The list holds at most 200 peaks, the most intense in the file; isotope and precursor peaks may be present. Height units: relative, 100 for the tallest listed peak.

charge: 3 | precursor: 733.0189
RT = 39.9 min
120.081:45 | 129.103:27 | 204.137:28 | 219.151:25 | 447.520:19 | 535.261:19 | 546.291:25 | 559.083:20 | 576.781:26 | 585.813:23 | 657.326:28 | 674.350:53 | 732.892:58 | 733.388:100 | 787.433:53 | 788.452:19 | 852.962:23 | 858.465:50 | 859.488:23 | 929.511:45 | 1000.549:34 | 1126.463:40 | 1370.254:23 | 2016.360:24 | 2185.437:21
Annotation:
120.081,Imm-F
129.103,y1-H2O
204.137,y2
546.291,y5
657.326,y6-NH3
674.350,y6
787.433,y7
858.465,y8
929.511,y9
1000.549,y10
1126.463,b11
Top hit: GFGFVEMDDAGAAAAIQNLDGK [high, 90%]
Mods: none; Elemental formula: C95H145N25O33S; Monoisotopic mass: 2196.0157 Da; Error: +8.7 ppm; Bond coverage: 8 of 21; Measured neutral mass: 2196.035 Da

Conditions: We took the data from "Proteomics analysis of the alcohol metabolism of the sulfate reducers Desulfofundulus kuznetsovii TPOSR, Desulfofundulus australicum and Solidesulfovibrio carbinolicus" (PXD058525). The sample: material: cells; genotype: wild type; treatment: electron donor: ethanol; dose: 20 mM; medium: sulfate basal medium with cobalt and vitamin B12; time: mid-exponential phase. The proteins had been digested by trypsin. Precursors were fragmented using HCD; instrument: Orbitrap Exploris 480.